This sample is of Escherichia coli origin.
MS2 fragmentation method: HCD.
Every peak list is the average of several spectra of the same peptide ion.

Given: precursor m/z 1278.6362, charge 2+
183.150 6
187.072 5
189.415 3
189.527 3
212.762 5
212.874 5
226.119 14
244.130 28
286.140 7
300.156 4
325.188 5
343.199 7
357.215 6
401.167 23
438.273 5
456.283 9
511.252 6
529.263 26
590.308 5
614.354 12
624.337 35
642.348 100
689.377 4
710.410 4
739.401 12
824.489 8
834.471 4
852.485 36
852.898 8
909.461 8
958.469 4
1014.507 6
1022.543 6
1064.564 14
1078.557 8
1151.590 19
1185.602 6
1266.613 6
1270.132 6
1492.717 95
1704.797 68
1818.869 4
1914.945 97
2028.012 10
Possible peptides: {"ADVDKLPIPDPEDELGYVMNAVR": "very high, 99%"}
PTMs: none | Formula: C112H178N28O38S | Calculated monoisotopic mass: 2555.2578 Da | Intensity explained: 82% | Backbone bonds with an ion: 14 of 22
Annotation:
ion	m/z
y5	590.31
y6	689.38
y8	909.46
y9	1022.54
y10	1151.59
y11	1266.61
y13	1492.72
y17	1914.95
y18	2028.01
y18²⁺	1014.51
y19²⁺	1078.56
y21²⁺	1185.60
b2	187.07
b3	286.14
b4	401.17
b5	529.26
b6	642.35
b7	739.40
b8	852.49
b10	1064.56
b5-H2O	511.25
b6-H2O	624.34
b8-H2O	834.47
a6	614.35
a8	824.49
precursor-NH3²⁺	1270.13
int DK	244.13
int ELG	300.16
int VDK	343.20
int DKL	357.22
int VDKL	456.28